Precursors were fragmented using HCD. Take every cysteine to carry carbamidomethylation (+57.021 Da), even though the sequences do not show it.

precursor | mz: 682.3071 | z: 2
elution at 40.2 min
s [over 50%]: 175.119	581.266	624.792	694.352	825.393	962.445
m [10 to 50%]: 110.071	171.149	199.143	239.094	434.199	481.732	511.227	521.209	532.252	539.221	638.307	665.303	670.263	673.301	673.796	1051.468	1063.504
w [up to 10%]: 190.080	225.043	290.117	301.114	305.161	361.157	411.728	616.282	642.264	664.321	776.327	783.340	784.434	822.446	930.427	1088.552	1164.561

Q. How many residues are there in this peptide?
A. 12 residues long.

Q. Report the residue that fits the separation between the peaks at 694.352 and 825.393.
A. The interval measures 131.041 and matches methionine (M), residue mass 131.040.

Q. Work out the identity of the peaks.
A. 175.12 [y1], 434.20 [y4], 581.27 [y5], 694.35 [y6], 825.39 [y7], 962.45 [y8], 481.73 [y8²⁺], 1063.50 [y9], 532.25 [y9²⁺], 624.79 [y11²⁺], 301.11 [b3], 539.22 [b5], 670.26 [b6], 783.34 [b7], 616.28 [y11-NH3²⁺], 521.21 [b5-H2O], 511.23 [a5], 642.26 [a6], 673.30 [p-H2O²⁺], 673.80 [p-NH3²⁺], 110.07 [H immonium]

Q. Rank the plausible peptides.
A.
* DGQTHMLFGSDR | confident

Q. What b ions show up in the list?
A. b3, b5, b6 and b7.

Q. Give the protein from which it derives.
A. Glutathione S-transferase kappa 1 (GSTK1, Q9Y2Q3), residues 191 to 202.

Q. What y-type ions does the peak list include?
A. y1, y4, y5, y6, y7, y8, y9 and y11.

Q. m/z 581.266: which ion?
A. That peak, m/z 581.266, is y5: the last 5 residues (FGSDR), charge 1+.